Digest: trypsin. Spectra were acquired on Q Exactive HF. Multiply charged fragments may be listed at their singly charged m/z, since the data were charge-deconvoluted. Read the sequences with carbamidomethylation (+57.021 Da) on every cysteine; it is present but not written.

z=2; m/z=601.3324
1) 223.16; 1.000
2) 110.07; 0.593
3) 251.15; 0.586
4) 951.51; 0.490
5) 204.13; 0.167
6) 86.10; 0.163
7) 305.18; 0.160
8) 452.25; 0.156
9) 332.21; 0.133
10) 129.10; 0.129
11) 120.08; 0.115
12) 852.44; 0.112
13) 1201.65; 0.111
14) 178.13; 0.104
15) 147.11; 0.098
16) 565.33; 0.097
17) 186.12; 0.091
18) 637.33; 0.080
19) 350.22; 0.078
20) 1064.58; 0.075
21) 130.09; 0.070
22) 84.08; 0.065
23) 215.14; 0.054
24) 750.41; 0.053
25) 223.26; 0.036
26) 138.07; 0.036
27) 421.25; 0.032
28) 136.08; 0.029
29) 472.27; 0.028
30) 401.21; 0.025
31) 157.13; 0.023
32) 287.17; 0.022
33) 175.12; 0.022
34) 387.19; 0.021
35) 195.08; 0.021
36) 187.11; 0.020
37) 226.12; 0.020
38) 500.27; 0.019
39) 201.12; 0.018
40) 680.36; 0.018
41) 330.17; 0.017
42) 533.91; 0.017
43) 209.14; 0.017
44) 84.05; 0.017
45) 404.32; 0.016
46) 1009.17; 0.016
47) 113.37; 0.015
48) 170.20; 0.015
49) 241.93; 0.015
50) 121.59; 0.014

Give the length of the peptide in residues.
Residues: 11.

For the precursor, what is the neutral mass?
1200.650 Da, i.e. (m/z − 1.00728) × 2.

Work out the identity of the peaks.
147.11 -> y(1)+, 204.13 -> y(2)+, 305.18 -> y(3)+, 452.25 -> y(4)+, 565.33 -> y(5)+, 680.36 -> y(6)+, 852.44 -> y(8)+, 951.51 -> y(9)+, 1064.58 -> y(10)+, 251.15 -> b(2)+, 350.22 -> b(3)+, 421.25 -> b(4)+, 637.33 -> b(6)+, 750.41 -> b(7)+, 129.10 -> y(1)-H2O+, 130.09 -> y(1)-NH3+, 186.12 -> y(2)-H2O+, 187.11 -> y(2)-NH3+, 287.17 -> y(3)-H2O+, 332.21 -> b(3)-H2O+, 223.16 -> a(2)+, 1201.65 -> precursor+, 330.17 -> internal TDI, 387.19 -> internal VATD, 84.08 -> Imm-K-NH3, 86.10 -> Imm-L/I, 110.07 -> Imm-H, 120.08 -> Imm-F

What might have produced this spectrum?
- HIVATDIFTGK, 99%

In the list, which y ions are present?
y1, y2, y3, y4, y5, y6, y8, y9 and y10.

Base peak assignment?
Ion: a(2)+. m/z: 223.16. Corresponds to the first 2 residues (HI), charge 1+, minus CO.